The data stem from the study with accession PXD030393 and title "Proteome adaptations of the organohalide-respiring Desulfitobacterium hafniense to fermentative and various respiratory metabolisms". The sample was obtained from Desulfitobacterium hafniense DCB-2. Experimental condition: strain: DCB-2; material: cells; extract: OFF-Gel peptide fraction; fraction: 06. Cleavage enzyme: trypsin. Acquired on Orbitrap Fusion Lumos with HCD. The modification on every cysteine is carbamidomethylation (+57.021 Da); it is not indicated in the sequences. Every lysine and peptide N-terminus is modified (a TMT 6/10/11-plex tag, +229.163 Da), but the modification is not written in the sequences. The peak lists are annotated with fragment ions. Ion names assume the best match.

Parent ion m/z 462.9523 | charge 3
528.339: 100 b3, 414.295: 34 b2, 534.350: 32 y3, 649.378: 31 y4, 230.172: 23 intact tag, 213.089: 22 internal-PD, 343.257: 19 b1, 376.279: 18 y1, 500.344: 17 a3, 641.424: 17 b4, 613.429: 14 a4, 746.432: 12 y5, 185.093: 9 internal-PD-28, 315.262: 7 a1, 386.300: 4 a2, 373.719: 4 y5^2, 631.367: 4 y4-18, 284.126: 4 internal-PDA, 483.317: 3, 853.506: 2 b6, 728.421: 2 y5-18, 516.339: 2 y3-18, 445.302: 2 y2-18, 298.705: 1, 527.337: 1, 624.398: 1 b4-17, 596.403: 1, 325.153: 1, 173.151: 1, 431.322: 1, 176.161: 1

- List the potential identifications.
  LANLPDASK, high, 99%

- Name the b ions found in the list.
  b1, b2, b3, b4 and b6.

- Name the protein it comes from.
  Uncharacterized protein (Dhaf_2993, B8FYU3), residues 47 to 55.

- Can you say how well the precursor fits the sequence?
  The error is +4.8 ppm relative to the theoretical m/z of 462.9501.

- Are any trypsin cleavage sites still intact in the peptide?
  The peptide contains none.